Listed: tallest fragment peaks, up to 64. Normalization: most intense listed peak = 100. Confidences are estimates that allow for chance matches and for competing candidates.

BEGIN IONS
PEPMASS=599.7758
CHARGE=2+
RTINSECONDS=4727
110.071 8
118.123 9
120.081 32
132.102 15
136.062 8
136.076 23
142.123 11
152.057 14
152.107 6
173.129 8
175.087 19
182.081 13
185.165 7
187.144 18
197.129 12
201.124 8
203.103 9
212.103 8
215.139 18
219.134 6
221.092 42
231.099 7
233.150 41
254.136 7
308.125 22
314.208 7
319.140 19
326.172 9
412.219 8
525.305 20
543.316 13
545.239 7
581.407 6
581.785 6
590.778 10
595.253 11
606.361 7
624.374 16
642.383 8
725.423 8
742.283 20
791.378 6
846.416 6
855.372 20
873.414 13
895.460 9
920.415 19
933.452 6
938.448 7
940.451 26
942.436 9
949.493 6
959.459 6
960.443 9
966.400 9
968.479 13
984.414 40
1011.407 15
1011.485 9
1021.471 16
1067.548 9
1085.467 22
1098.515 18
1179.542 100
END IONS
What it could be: {"LTELM[Oxidation]FEHY": "99%"}
Monoisotopic mass: 1197.5376 Da | Intensity explained: 32% | Bond coverage: 7 of 8 | Protein: Actin-like protein 6A (ACTL6A, O96019) | Position in protein: 136-144 | Protein's organism: Homo sapiens | Measured neutral mass: 1197.537 Da | Order not shown by the fragments: F6-E7
Identified fragments: y(7)+ = 984.414 | immonium F = 120.081 | immonium Y = 136.076 | y(8)+ = 1085.467 | y(6)+ = 855.372 | y(5)+ = 742.283 | y(2)+ = 319.140 | y(7)-CH4SO+ = 920.415 | b(2)+ = 215.139 | a(2)+ = 187.144 | y(1)+ = 182.081 | b(2)-H2O+ = 197.129 | y(4)+ = 595.253 | b(3)-H2O+ = 326.172 | y(7)-H2O+ = 966.400 | immonium H = 110.071 | y(6)-CH4SO+ = 791.378

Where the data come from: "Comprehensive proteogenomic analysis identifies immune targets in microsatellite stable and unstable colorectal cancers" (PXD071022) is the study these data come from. The sample derives from Homo sapiens. The sample: material: primary tumor tissue (rectum); clinical group: rectum adenocarcinoma; extract: HLA class I peptides (W6/32 immunoprecipitation). The analysis was done without digesting the sample with a protease. Spectrometer: Orbitrap Ascend.